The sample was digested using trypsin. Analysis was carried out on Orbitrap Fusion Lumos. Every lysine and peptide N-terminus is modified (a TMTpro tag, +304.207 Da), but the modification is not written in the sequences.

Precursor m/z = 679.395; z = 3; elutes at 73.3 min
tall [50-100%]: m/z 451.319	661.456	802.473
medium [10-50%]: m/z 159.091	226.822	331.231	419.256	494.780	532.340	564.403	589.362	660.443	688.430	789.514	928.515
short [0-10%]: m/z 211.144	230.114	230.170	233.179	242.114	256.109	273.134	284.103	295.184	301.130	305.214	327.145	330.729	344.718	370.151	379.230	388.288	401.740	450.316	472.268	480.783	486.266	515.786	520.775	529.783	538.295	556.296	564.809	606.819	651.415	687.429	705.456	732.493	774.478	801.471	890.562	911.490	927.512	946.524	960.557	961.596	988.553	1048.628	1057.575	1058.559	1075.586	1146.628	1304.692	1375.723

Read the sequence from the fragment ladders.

Precursor record: m/z 679.395 | charge 3+ | neutral mass 2035.163 Da.

From a start of water plus a proton (19.018), the y ions read from the C-terminal end:
y1 451.319: +432.301 = K(+304.21)
y2 564.403: +113.084 = L/I
y3 661.456: +97.053 = P
y4 732.493: +71.037 = A
y5 789.514: +57.021 = G
y6 890.562: +101.048 = T
y7 961.596: +71.034 = A
y8 1048.628: +87.032 = S
Subtract the last y ion from the whole peptide (MH+): 987.54 = an unread stretch

The b-ion series, read from the N-terminus, with a start of 1.007 (one proton):
b1 419.256: +418.249 = N with the terminal +304.21
b2 532.340: +113.084 = L/I
b3 589.362: +57.022 = G
b4 688.430: +99.068 = V
b5 802.473: +114.043 = N
b6 988.553: +186.080 = W
b7 1075.586: +87.033 = S
b8 1146.628: +71.042 = A
b10 1304.692: +158.064 = possibly A + S, or G + T
b11 1375.723: +71.031 = A
Remainder from the last b ion to MH+ minus water: 642.44 = an unread stretch

Calculated mass 2035.171 Da; matched peptide NIGVNWSATGAPIK. The masses do not tell L from I, so that choice is not read from the ladders.

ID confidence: almost certain, 99%
Peak labels: 661.456: y3, 802.473: b5, 451.319: y1, 688.430: b4, 589.362: b3, 331.231: y3^2, 159.091: imm(W), 564.403: y2, 532.340: b2, 789.514: y5, 419.256: b1, 988.553: b6, 732.493: y4, 890.562: y6, 1075.586: b7, 305.214: tag ion, 960.557: a6, 961.596: y7, 211.144: internal-PI, 774.478: a5, 301.130: internal-NW, 273.134: internal-NW-28, 1057.575: b7-18, 1146.628: b8, 230.114: internal-ATG, 1304.692: b10, 1058.559: b7-17, 1375.723: b11, 1048.628: y8